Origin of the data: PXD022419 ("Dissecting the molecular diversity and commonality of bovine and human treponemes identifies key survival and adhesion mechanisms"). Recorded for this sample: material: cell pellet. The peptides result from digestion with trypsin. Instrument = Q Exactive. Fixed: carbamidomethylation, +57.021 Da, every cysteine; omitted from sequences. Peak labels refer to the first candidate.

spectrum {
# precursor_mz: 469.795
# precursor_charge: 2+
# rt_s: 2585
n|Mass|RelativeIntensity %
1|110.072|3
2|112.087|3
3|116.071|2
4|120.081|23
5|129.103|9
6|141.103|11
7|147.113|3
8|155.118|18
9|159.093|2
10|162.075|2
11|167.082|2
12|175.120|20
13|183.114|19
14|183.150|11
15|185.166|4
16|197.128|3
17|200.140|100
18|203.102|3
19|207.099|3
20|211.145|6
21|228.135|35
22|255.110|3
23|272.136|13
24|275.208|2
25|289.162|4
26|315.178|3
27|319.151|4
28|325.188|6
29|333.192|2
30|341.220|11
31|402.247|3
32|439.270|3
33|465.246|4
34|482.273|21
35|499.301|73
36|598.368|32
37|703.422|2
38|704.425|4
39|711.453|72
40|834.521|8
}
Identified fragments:
mz,ion
200.140,a2
499.301,y4
711.453,y6
228.135,b2
598.368,y5
482.273,y4-NH3
175.120,y1
272.136,y2-NH3
341.220,b3
183.150,internal PI-CO
325.188,internal PIN
211.145,internal PI
289.162,y2
112.087,Imm-R-NH3
197.128,internal VP
402.247,y3
Top candidate: NILVPINR
Certainty: 99%
Runners-up: nothing close
Chemical formula: C42H75N13O11
Calculated mass: 937.5709 Da
Bonds covered: 6 of 7
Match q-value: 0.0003
Protein: Pyruvate:ferredoxin (Flavodoxin) oxidoreductase (nifJ, A0AAE6IUL6)
Residues the ladder does not order: N1-I2